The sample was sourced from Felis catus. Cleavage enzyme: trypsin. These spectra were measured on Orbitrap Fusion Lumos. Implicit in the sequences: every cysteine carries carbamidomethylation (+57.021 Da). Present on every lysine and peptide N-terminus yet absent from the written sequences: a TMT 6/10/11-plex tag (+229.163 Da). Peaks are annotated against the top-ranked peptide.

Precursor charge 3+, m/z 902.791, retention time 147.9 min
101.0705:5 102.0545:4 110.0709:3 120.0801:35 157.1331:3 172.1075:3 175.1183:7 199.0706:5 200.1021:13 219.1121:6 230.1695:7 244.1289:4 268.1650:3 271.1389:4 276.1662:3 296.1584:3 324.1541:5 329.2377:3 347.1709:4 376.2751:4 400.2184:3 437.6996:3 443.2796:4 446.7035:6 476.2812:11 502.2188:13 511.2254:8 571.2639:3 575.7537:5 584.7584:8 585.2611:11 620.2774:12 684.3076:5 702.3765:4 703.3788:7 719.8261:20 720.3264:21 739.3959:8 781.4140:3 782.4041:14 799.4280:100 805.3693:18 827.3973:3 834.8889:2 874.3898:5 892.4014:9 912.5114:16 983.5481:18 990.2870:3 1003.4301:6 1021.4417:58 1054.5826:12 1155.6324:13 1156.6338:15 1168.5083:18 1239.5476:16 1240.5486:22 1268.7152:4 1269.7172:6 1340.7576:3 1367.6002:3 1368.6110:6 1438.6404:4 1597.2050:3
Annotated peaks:
y1 +R: 175.1183
y2 +T: 276.1662
y4 +SL: 476.2812
y6 +PE: 702.3765
y7 +P: 799.4280
y7++: 400.2184
y8 +I: 912.5114
y9 +A: 983.5481
y10 +A: 1054.5826
y11 +T: 1155.6324
y12 +L: 1268.7152
b1 +V: 329.2377
b2 +N: 443.2796
b5 +CSD: 805.3693
b6 +S: 892.4014
b7 +E: 1021.4417
b8 +F: 1168.5083
b9 +A: 1239.5476
b10 +Q: 1367.6002
b11 +A: 1438.6404
y7-H2O: 781.4140
y7-NH3: 782.4041
b6-H2O: 874.3898
b7-H2O: 1003.4301
int(AQ-CO): 172.1075
int(AQ): 200.1021
int(FA): 219.1121
int(TAA): 244.1289
int(AQA): 271.1389
int(PPE): 324.1541
int(FAQ): 347.1709
Imm-Q: 101.0705
Imm-E: 102.0545
Imm-F: 120.0801
tag ion: 230.1695
y11 iso1: 1156.6338
b9 iso1: 1240.5486
y12 iso1: 1269.7172
What it could be:
1) VNCSDSEFAQALTAAIPPESLTR (confidence 0.99)
Mods: only the fixed ones | Molecular formula: C113[13C]4H189N30[15N]O40S | Intensity explained: 74% | Bonds covered: 18 of 22 | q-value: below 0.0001 | Source protein: MICOS complex subunit MIC60 (IMMT, A0ABI7VZU1) | Position in protein: 600-622 | Protein's organism: Felis catus | Measured neutral mass: 2705.351 Da